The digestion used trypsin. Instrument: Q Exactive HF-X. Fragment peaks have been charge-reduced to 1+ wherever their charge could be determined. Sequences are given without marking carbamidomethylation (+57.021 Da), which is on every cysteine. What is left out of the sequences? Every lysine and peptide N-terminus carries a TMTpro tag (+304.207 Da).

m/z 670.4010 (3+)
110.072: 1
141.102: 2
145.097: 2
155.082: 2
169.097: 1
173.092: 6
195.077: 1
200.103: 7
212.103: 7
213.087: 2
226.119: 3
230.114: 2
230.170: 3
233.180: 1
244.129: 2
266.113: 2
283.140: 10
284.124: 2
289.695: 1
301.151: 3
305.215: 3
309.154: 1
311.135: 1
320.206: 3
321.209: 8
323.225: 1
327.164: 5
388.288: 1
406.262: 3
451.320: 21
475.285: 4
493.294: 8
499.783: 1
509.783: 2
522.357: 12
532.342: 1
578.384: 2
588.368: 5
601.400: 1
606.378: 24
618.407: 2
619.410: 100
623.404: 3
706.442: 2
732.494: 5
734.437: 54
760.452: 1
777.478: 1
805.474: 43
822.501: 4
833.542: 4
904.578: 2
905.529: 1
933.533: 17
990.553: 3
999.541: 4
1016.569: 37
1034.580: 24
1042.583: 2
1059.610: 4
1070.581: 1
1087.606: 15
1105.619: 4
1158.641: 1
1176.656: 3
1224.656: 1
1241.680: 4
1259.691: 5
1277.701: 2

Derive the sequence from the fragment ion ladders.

The precursor appears at m/z 670.4010 with charge 3+; its neutral mass is 2008.181 Da.

y-ion ladder, read starting at the C-terminus, from H2O plus a proton (19.018):
y1 451.320: +432.302 = K(+304.21)
y2 522.357: +71.037 = A
y3 619.410: +97.053 = P
y4 732.494: +113.084 = L/I
y5 833.542: +101.048 = T
y6 904.578: +71.036 = A
Spacing between the final y ion and MH+: 1104.61 = a gap (residues unknown)

From a start of one proton (1.007), the b ions read from the N-terminal end:
b1 406.262: +405.255 = T with the terminal +304.21
b2 493.294: +87.032 = S
b3 606.378: +113.084 = L/I
b4 734.437: +128.059 = Q
b5 805.474: +71.037 = A
b6 933.533: +128.059 = Q
b7 1034.580: +101.047 = T
b8 1105.619: +71.039 = A
b9 1176.656: +71.037 = A
b10 1277.701: +101.045 = T

Matched peptide: TSLQAQTAATLPAK. Calculated mass: 2008.181 Da. The ladders do not distinguish L from I.

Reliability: secure, 99%
Peak assignments: 451.320: y1 | 522.357: y2 | 619.410: y3 | 732.494: y4 | 833.542: y5 | 904.578: y6 | 406.262: b1 | 493.294: b2 | 606.378: b3 | 734.437: b4 | 805.474: b5 | 933.533: b6 | 1034.580: b7 | 1105.619: b8 | 1176.656: b9 | 1277.701: b10 | 601.400: y3-H2O | 475.285: b2-H2O | 588.368: b3-H2O | 1016.569: b7-H2O | 1087.606: b8-H2O | 1158.641: b9-H2O | 1259.691: b10-H2O | 578.384: a3 | 706.442: a4 | 777.478: a5 | 141.102: int. PA-CO | 145.097: int. TA-CO | 155.082: int. TA-H2O | 169.097: int. PA | 173.092: int. TA | 200.103: int. QA | 212.103: int. QT-H2O | 226.119: int. TAA-H2O | 230.114: int. QT | 244.129: int. TAA | 283.140: int. AQT-H2O | 301.151: int. AQT | 305.215: whole tag